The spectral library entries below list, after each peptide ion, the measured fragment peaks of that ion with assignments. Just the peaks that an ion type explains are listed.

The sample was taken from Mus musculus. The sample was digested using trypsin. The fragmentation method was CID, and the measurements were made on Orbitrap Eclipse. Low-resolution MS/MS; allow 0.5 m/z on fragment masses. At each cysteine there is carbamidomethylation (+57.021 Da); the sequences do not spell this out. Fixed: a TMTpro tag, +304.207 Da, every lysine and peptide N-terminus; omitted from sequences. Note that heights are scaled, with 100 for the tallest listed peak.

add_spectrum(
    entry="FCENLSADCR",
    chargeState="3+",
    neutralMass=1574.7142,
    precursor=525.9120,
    mz_array=[335.2, 361.4, 418.3, 428.6, 450.4, 452.5, 484.8, 521.4, 555.1, 563.9, 612.4, 721.5, 722.4, 741.4, 742.4, 835.6, 855.6, 856.5],
    intensity_array=[60, 7, 4, 58, 31, 21, 100, 12, 23, 8, 18, 12, 4, 12, 4, 4, 43, 22],
    assignment=["y2", "y6 2+", "y7 2+", "b4 2+", "y3", "b1", "b5 2+", "y4", "b7-H2O 2+", "b7 2+", "b2 or b8-H2O 2+", "y6", "y6 13C", "b3", "b3 13C", "y7", "b4", "b4 13C"]
)
ID confidence: 99%

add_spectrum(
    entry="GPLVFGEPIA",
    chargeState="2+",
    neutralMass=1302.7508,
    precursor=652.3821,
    mz_array=[300.3, 486.4, 572.4, 633.5, 634.5, 671.6, 818.7, 1004.7, 1005.7],
    intensity_array=[39, 6, 2, 14, 4, 18, 14, 100, 7],
    assignment=["y3", "y5", "b3", "y6", "y6 13C", "b4", "b5", "b7", "b7 13C"]
)
ID confidence: 99%